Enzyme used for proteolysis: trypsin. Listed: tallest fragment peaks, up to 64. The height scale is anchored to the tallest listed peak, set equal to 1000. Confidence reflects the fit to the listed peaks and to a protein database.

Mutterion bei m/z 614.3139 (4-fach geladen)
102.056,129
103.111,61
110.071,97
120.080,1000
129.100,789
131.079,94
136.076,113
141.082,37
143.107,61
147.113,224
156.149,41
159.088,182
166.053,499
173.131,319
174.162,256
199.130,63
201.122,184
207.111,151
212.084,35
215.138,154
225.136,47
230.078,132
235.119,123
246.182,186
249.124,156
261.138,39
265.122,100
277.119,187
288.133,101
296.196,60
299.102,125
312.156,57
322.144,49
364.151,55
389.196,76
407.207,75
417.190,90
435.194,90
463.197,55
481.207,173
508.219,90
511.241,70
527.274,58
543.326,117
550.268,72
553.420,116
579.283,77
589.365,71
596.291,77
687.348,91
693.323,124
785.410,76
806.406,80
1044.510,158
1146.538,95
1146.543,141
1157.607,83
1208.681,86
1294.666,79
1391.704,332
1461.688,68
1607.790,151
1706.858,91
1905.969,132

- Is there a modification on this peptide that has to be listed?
  None.

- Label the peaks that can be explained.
  147.113 y1; 246.182 y2; 693.323 y6; 806.406 y7; 1044.510 y9; 1157.607 y10; 1294.666 y11; 1391.704 y12; 1607.790 y14; 1706.858 y15; 435.194 b4; 687.348 y12-18(2+); 288.133 b3-18; 131.079 a2; 364.151 SFE internal; 102.056 imm. E; 110.071 imm. H; 120.080 imm. F

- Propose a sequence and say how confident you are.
  ASFEISLVSEPHLTHLSNMDVK, probability 0.99